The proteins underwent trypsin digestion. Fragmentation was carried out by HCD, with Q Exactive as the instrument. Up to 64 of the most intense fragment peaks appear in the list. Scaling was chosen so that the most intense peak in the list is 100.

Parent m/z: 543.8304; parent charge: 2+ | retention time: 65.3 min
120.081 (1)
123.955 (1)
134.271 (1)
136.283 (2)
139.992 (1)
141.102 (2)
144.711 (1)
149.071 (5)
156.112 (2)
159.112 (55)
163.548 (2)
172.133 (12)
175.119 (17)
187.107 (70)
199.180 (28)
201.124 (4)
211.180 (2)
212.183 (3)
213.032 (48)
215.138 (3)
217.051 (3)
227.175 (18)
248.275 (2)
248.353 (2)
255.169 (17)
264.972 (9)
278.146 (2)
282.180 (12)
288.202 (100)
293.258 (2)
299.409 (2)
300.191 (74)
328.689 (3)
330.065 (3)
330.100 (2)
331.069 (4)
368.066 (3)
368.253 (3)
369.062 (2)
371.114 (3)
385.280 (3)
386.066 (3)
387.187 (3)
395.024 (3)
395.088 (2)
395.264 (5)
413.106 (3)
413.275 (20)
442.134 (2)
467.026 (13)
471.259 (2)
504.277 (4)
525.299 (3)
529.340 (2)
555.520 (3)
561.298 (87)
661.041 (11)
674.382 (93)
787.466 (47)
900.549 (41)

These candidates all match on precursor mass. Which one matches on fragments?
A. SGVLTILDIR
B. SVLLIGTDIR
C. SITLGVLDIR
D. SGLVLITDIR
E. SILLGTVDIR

Option B, SVLLIGTDIR. A count of matched b and y ions gives 2 for A, 10 for B, 3 for C, 3 for D and 3 for E.

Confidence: 99%
Identified fragments:
m/z 175.119: y1
m/z 288.202: y2
m/z 504.277: y4
m/z 561.298: y5
m/z 674.382: y6
m/z 787.466: y7
m/z 900.549: y8
m/z 187.107: b2
m/z 300.191: b3
m/z 413.275: b4
m/z 328.689: y6-H2O²⁺
m/z 282.180: b3-H2O
m/z 395.264: b4-H2O
m/z 159.112: a2
m/z 385.280: a4
m/z 199.180: int(LL-CO)
m/z 227.175: int(LL)
m/z 387.187: int(IGTD)